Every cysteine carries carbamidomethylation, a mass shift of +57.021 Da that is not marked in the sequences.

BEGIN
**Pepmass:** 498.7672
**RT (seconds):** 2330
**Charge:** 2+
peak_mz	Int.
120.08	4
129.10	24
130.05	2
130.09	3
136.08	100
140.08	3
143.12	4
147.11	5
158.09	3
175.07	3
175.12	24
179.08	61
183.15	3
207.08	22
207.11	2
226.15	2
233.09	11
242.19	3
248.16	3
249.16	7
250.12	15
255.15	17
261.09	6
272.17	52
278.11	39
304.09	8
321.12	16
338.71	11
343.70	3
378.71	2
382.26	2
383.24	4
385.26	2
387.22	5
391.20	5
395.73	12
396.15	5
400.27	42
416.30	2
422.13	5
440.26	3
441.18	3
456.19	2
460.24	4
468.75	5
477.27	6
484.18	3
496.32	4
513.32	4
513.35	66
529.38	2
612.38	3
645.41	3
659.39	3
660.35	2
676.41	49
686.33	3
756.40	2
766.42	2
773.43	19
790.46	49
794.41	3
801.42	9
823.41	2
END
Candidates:
  [Carbamyl]-YNYLKPR 99%
Modifications: carbamylation on the N-terminus
Formula: C46H69N13O12
Calculated mass: 995.5189 Da
Intensity explained: 80%
Taxon: Homo sapiens
Precursor neutral mass: 995.520 Da
Order taken from the database: none
Peak annotations: immonium Y (136.08), y1-NH3 (158.09), y1 (175.12), a1 (179.08), b1 (207.08), int. KP (226.15), int. LK (242.19), int. NY-CO (250.12), y2-NH3 (255.15), y2 (272.17), int. NY (278.11), b2-NH3 (304.09), b2 (321.12), y5^2+ (338.71), y3-H2O (382.26), y3-NH3 (383.24), y6-NH3^2+ (387.22), int. NYL (391.20), y6^2+ (395.73), y3 (400.27), a3 (456.19), b3 (484.18), y4-NH3 (496.32), y4 (513.35), y5-NH3 (659.39), y5 (676.41), y6-NH3 (773.43), y6 (790.46)

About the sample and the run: The analysed material came from Homo sapiens. The proteins were cleaved with trypsin. MS2 fragmentation method: HCD.